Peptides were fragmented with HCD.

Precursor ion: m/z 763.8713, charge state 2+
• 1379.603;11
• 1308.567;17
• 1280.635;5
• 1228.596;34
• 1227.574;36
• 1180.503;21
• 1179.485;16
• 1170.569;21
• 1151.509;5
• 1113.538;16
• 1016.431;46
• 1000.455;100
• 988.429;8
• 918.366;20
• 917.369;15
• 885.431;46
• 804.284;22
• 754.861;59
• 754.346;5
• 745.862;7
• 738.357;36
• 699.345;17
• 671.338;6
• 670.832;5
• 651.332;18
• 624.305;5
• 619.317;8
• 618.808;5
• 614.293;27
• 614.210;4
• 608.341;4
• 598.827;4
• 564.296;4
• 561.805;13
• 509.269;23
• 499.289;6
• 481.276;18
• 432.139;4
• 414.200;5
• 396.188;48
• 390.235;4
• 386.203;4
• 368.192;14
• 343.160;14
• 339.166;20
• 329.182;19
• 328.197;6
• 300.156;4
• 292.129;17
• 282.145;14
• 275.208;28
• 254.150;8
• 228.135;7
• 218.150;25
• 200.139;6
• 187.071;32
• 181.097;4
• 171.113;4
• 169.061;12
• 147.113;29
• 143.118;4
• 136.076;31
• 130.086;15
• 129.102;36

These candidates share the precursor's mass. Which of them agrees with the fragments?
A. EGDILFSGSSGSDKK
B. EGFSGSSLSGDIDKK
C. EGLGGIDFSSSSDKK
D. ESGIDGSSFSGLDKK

The answer is C, EGLGGIDFSSSSDKK.

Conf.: confident, 99%
Labelled peaks: y1 at 147.113, y2 at 275.208, y3 at 390.235, y5 at 564.296, y6 at 651.332, y7 at 738.357, y8 at 885.431, y9 at 1000.455, y10 at 1113.538, y11 at 1170.569, y12 at 1227.574, y12 2+ at 614.293, y13 2+ at 670.832, y14 2+ at 699.345, b2 at 187.071, b3 at 300.156, b5 at 414.200, y1-H2O at 129.102, y1-NH3 at 130.086, b2-H2O at 169.061, b3-H2O at 282.145, b4-H2O at 339.166, b5-H2O at 396.188, b6-H2O at 509.269, b7-H2O at 624.305, a5 at 386.203, p-H2O 2+ at 754.861, internal GL-CO at 143.118, internal GL at 171.113, internal GLG at 228.135, internal GGID at 343.160, y13 2+ M+1 at 671.338